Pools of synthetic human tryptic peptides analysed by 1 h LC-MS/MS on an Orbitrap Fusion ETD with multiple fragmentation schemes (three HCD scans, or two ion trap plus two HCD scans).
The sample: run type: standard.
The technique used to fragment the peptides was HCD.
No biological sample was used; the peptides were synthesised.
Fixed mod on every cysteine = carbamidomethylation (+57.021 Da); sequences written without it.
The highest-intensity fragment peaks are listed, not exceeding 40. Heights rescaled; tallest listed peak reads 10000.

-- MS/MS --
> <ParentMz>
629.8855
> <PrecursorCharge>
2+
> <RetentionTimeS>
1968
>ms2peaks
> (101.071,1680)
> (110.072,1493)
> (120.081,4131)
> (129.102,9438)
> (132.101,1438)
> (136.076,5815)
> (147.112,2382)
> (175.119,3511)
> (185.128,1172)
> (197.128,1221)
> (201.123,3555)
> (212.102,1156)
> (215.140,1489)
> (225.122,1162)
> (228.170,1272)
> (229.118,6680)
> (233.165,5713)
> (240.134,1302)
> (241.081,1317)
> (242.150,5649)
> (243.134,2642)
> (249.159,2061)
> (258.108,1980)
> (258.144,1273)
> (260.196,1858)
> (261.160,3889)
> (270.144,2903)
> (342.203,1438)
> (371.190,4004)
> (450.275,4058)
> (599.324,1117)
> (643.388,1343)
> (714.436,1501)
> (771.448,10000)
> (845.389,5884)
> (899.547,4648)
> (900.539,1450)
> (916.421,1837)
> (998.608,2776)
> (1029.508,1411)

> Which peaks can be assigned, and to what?
175.119 y1 +R; 643.388 y6; 771.448 y8 +GA; 899.547 y9 +K; 450.275 y9++; 998.608 y10 +V; 261.160 b2 +FL; 233.165 a2; 101.071 Q immonium; 120.081 F immonium

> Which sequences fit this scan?
FLVKGAQGGLLR (confidence 99%)

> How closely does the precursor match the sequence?
The deviation from the calculated m/z of 629.8851 is +0.6 ppm.